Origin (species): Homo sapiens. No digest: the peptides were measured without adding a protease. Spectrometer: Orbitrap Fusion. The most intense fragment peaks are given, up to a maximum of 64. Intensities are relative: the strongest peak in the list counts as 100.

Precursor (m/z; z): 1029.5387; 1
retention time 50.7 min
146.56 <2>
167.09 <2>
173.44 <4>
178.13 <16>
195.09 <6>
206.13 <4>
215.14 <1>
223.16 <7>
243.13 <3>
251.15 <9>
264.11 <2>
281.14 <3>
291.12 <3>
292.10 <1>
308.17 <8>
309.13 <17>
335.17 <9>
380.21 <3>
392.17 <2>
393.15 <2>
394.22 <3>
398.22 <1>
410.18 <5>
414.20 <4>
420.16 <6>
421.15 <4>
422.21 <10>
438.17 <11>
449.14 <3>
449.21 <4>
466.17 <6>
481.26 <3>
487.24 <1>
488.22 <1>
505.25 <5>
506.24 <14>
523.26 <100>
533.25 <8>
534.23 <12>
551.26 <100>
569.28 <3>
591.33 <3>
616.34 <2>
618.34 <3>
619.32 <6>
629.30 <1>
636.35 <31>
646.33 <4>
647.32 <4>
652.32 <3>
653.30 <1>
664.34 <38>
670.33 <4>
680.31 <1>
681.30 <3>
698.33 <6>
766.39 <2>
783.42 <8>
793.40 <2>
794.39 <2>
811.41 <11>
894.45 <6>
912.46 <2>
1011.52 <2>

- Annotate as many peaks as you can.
  551.26 b5+
523.26 a5+
664.34 b6+
636.35 a6+
309.13 NGH internal
534.23 b5-NH3+
811.41 b7+
438.17 ENGH internal
422.21 NGHI internal
783.42 a7+
533.25 b5-H2O+
308.17 GHI internal
894.45 b8-H2O+
646.33 b6-H2O+
647.32 b6-NH3+
414.20 b4+
243.13 b2+
616.34 y5+
793.40 b7-H2O+
1011.52 prec-H2O+
912.46 b8+
794.39 b7-NH3+
215.14 a2+
398.22 HIF internal

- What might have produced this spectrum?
  - IENGHIFTV - 0.99

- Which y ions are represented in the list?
  y5.